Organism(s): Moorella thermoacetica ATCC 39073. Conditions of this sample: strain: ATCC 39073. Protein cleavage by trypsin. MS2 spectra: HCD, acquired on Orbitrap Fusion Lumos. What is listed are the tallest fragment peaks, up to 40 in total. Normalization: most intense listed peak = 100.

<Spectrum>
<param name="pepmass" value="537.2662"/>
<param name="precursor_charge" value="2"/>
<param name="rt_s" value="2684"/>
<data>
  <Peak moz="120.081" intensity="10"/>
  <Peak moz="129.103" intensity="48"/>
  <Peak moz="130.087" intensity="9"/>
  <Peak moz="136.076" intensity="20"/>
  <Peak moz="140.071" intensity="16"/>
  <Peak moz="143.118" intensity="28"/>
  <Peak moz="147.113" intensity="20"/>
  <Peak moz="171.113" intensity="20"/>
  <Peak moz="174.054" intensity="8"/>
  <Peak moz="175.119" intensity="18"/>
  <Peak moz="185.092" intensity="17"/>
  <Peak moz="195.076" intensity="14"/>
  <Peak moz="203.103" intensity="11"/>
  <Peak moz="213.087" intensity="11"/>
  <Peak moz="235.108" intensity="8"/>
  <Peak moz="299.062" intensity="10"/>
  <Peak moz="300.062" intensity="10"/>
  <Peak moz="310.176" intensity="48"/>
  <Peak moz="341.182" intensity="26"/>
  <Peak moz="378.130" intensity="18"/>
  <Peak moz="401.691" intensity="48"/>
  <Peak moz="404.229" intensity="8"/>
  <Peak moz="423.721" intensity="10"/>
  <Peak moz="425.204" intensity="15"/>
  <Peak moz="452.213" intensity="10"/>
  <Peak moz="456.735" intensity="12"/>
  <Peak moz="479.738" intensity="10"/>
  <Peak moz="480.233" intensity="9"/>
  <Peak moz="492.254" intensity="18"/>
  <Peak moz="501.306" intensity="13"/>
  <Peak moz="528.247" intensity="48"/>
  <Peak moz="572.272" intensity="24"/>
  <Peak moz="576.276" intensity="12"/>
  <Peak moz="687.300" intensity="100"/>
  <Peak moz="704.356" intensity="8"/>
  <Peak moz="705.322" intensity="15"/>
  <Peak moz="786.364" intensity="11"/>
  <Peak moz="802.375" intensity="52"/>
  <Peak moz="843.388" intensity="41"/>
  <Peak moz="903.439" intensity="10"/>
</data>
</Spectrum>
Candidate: GLTPEGDWAK (confidence 0.99)
Modified residues: none
Calculated mass: 1072.5189 Da
Bond coverage: 6 of 9
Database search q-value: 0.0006
Measured neutral mass: 1072.518 Da
Stretches of unproven order: G1-L2, G6-D7, W8-A9
Assigned peaks: 129.103 [y1-H2O]; 130.087 [y1-NH3]; 143.118 [a2]; 147.113 [y1]; 171.113 [b2]; 401.691 [y7^2]; 404.229 [y3]; 452.213 [y8^2]; 576.276 [y5]; 705.322 [y6]; 802.375 [y7]
Probably mixed in: ETGVDFDYK, charge 2, m/z 537.24; its peaks: 310.176 [y2]; 425.204 [y3]; 572.272 [y4]; 687.300 [y5]; 786.364 [y6]; 843.388 [y7]